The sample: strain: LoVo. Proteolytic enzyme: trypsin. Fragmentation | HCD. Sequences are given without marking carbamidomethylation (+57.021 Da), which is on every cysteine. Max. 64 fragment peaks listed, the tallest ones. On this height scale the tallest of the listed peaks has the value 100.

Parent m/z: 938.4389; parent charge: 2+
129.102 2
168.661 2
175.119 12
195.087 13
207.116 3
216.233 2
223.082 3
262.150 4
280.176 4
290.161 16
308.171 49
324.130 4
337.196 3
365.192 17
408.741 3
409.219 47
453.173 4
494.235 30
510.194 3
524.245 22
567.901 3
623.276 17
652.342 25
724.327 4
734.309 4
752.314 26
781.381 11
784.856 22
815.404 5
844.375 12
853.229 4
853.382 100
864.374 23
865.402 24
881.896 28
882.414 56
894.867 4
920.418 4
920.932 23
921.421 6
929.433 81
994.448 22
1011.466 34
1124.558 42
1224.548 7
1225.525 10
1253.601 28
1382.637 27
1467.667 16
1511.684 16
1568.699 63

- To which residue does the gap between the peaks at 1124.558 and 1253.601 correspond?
  The two peaks differ by 129.043; this matches glutamate (E), residue mass 129.043.

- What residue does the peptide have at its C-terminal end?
  The residue is arginine (R).

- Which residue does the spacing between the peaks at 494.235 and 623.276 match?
  Taking the difference yields 129.041, in agreement with glutamate (E), residue mass 129.043.

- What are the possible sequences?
  * LGHGEEELETEKDFSR (prob. 99%)

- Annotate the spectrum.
  175.119: y1; 195.087: internal-GH; 262.150: y2; 280.176: a3; 290.161: b3-H2O; 308.171: b3; 324.130: internal-HGE; 337.196: a4; 365.192: b4; 409.219: y3; 453.173: internal-HGEE; 494.235: b5; 524.245: y4; 623.276: b6; 652.342: y5; 724.327: a7; 734.309: b7-H2O; 752.314: b7; 781.381: y6; 784.856: y13^2+; 844.375: y14-H2O^2+; 853.382: y14^2+; 865.402: b8; 881.896: y15^2+; 929.433: precursor-H2O^2+; 994.448: b9; 1011.466: y8; 1124.558: y9; 1224.548: b11; 1253.601: y10; 1382.637: y11; 1467.667: b13; 1511.684: y12; 1568.699: y13

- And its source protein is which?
  RNA helicase aquarius (AQR, O60306), residues 879 to 894.

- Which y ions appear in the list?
  y1, y2, y3, y4, y5, y6, y8, y9, y10, y11, y12, y13, y14 and y15.